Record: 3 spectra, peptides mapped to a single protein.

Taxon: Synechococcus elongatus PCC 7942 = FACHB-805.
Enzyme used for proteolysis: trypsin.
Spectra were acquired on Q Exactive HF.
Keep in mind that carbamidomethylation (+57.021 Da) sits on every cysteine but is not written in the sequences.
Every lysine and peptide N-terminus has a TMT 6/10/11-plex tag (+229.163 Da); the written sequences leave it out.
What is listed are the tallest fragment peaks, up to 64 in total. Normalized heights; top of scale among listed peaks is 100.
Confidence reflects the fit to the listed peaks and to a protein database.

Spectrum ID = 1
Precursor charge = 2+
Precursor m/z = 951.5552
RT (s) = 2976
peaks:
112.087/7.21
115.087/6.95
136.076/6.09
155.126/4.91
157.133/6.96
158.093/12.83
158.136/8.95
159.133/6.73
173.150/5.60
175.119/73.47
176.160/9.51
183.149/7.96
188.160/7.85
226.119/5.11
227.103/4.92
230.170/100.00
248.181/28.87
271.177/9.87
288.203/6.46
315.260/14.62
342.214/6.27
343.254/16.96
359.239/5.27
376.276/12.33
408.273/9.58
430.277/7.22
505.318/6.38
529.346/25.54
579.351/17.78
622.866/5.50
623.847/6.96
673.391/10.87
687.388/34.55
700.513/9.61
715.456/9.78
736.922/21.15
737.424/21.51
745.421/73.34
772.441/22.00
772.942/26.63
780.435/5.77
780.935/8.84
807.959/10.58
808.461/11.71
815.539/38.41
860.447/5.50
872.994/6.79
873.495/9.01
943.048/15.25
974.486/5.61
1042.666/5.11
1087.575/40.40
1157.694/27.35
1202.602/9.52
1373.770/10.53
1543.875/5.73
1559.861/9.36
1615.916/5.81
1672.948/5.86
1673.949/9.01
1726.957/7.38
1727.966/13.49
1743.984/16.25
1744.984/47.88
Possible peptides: {"IKDLNDSEVAALR": "99%"}
Explained peaks: tag ion 230.17 | y1 175.12 | y7 745.42 | y10 1087.58 | b3 815.54 | b8 2+ 687.39 | b6 1157.69 | b10 2+ isotope 772.94 | y5 529.35 | b10 2+ 772.44 | b9 2+ isotope 737.42 | b9 2+ 736.92 | b6 2+ 579.35 | b1 343.25 | parent-NH3 2+ 943.05 | a1 315.26 | y1-NH3 158.09 | b11 2+ isotope 808.46 | b11 2+ 807.96 | b8 1373.77 | y2-NH3 271.18 | b2 700.51 | y11 1202.60 | y12 1559.86 | y12 2+ isotope 780.94 | y4 430.28 | imm. R-NH3 112.09 | y2 288.20 | y3-NH3 342.21 | y12 2+ 780.44 | b10 1543.88 | y9 974.49 | y8 860.45 | b7 2+ 622.87 | y3 359.24 | b5 1042.67

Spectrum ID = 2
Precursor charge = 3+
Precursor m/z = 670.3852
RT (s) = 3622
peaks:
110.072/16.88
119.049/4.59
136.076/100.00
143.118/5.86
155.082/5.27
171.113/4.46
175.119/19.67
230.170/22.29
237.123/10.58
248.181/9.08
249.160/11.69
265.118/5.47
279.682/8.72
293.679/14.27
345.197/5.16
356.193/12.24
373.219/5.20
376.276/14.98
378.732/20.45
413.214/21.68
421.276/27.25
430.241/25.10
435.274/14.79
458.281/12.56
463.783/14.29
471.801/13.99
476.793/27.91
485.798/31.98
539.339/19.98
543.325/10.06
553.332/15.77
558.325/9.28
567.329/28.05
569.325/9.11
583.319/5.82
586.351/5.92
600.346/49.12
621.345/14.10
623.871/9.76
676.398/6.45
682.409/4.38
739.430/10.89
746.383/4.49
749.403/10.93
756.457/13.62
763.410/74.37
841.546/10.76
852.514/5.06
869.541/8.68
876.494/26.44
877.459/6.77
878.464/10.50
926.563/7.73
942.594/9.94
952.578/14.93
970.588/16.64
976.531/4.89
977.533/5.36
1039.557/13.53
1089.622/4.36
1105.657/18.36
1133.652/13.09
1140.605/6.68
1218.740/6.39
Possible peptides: {"RAEIGLTYIYGIGPTR": "99%"}
Explained peaks: imm. Y 136.08 | y7 763.41 | y6 600.35 | b7 2+ 485.80 | b8 2+ 567.33 | b7-H2O 2+ 476.79 | y8 876.49 | y4 430.24 | tag ion 230.17 | y4-NH3 413.21 | b5 2+ 378.73 | y1 175.12 | a8 1105.66 | b7 970.59 | b7-H2O 952.58 | b6 2+ 435.27 | b3 2+ 293.68 | b5 756.46 | y9 1039.56 | b8 1133.65 | y3-NH3 356.19 | b5-NH3 739.43 | a6 841.55 | TY-CO internal 237.12 | y5 543.33 | a7 942.59 | b9 2+ 623.87 | b8-H2O 2+ 558.33 | b3-NH3 569.33 | b6 869.54 | y10 1140.61 | b3 586.35 | IG-CO internal 143.12 | y6-NH3 583.32 | TY internal 265.12 | GP internal 155.08 | y3 373.22 | b6-NH3 852.51 | y7-NH3 746.38 | IG internal 171.11 | b4-NH3 682.41

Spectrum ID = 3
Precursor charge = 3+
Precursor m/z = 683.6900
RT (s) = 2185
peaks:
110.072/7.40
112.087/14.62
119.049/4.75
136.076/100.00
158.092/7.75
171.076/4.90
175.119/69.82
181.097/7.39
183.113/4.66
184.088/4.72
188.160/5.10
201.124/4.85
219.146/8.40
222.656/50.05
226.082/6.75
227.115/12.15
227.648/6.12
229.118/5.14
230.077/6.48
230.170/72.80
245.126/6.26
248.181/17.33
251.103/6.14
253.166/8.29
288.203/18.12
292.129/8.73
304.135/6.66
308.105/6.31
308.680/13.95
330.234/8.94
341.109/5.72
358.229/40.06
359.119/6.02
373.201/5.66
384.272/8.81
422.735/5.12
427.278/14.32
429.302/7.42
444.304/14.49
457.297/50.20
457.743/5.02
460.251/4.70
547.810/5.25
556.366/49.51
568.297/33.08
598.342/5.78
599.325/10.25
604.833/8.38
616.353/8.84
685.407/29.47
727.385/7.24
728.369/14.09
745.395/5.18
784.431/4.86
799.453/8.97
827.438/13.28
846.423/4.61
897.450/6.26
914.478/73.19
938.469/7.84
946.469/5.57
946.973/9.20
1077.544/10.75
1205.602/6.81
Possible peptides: {"QVVENDYQVEGDLRR": "99%"}
Explained peaks: imm. Y 136.08 | b6 914.48 | tag ion 230.17 | y1 175.12 | b2 457.30 | y3 2+ 222.66 | b3 556.37 | b1 358.23 | y9 2+ 568.30 | b4 685.41 | imm. R-NH3 112.09 | y3 444.30 | y3-NH3 427.28 | y6-NH3 728.37 | y5 2+ 308.68 | y7-NH3 827.44 | b7 1077.54 | y5-NH3 599.33 | b5 799.45 | a1 330.23 | y5 616.35 | YQ internal 292.13 | y1-NH3 158.09 | a2 429.30 | y6-H2O 727.39 | b8 1205.60 | ND internal 230.08 | b6-NH3 897.45 | END internal 359.12 | y5-H2O 598.34 | END-H2O internal 341.11 | y6 2+ 373.20 | y6 745.40 | VE internal 229.12 | y7 2+ 422.74 | VE-CO internal 201.12 | y14 2+ 846.42

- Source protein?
  Small ribosomal subunit protein uS13 (rpsM, Q31L28).

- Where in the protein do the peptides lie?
  RAEIGLTYIYGIGPTR (14-29), IKDLNDSEVAALR (45-57), QVVENDYQVEGDLRR (58-72).

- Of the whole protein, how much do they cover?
  44/125 residues (35%).